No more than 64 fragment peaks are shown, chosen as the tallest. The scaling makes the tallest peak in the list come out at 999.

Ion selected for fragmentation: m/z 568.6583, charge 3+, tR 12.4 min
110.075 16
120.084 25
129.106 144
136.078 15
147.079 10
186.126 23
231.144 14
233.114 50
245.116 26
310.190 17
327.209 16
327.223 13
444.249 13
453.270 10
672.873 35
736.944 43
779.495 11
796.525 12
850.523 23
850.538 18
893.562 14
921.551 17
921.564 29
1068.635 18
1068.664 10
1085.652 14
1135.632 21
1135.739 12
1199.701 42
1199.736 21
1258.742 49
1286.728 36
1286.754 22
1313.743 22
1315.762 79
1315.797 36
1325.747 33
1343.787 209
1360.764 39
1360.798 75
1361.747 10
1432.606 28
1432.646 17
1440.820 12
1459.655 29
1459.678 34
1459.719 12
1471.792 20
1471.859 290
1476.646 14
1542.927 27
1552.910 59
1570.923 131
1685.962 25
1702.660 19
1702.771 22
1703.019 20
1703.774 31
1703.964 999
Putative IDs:
1. IGRLVTRAAFNSGKVD [99%]
Molecular formula: C74H126N24O22 | Calculated mass: 1702.9479 Da | Matched intensity: 70% | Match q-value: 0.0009 | Protein match: Glyceraldehyde-3-phosphate dehydrogenase (GAPDH, P04406) | Residues: 14-29 | Taxon: Homo sapiens | Measured neutral mass: 1702.953 Da | Order taken from the database: I1-R3, L4-R7, A8-F10
Assigned peaks: 233.114 (y2) | 327.209 (b3) | 796.525 (b7) | 1085.652 (b10) | 1199.701 (b11) | 1286.728 (b12) | 1343.787 (b13) | 1471.859 (b14) | 1570.923 (b15) | 1360.764 (y13-NH3) | 310.190 (b3-NH3) | 779.495 (b7-NH3) | 850.523 (b8-NH3) | 921.564 (b9-NH3) | 1068.635 (b10-NH3) | 1325.747 (b13-H2O) | 1552.910 (b15-H2O) | 1258.742 (a12) | 1315.762 (a13) | 1542.927 (a15) | 1703.964 (p) | 1361.747 (y13-NH3 M+1)

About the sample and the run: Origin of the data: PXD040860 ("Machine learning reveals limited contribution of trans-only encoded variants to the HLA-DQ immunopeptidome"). The origin of the sample is Homo sapiens. Experimental condition: run type: fraction series; strain: IHW09100; material: HLA-homozygous B lymphoblastoid cells; medium: RPMI with 15% fetal bovine serum and sodium pyruvate; extract: HLA-DQ-bound peptides (SPVL3 antibody affinity eluate); fraction: RP-HPLC fraction 19. A protease was not used on the sample before the peptides were measured. MS/MS acquired on TripleTOF 5600.